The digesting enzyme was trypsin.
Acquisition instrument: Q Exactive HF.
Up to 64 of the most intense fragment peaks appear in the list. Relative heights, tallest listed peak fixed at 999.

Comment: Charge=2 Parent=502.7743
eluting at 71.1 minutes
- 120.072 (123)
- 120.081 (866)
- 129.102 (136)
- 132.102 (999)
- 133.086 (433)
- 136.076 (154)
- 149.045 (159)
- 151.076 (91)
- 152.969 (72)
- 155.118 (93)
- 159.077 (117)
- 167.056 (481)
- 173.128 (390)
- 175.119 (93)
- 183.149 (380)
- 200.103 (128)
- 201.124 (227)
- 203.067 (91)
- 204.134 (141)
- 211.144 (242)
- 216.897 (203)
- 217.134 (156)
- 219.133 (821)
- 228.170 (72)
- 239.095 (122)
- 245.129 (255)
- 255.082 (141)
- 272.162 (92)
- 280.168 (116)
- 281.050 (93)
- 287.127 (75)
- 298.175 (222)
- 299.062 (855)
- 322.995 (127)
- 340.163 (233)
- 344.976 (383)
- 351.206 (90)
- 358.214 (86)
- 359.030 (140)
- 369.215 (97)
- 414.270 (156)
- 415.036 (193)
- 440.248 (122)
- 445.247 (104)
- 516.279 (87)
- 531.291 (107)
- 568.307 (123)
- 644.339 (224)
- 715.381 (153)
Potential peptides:
1. FPISAAGAASL (confidence 99%)
Modified residues: none
Elemental formula: C46H73N11O14
Precursor mass error: +0.2 ppm
Intensity explained: 43%
Backbone bonds with an ion: 8 of 10
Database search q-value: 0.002
Measured neutral mass: 1003.534 Da
Specificity: one end was not made by the enzyme
Annotated peaks: y1 (132.102) | immonium F (120.081) | y2 (219.133) | b2 (245.129) | y2-H2O (201.124) | b7 (644.339) | int PIS (298.175) | a2 (217.134) | b8 (715.381) | int AAG (200.103) | int PISAA (440.248) | int PIS-H2O (280.168) | b4 (445.247) | int PISA (369.215) | y3-H2O (272.162) | b5 (516.279) | b3 (358.214)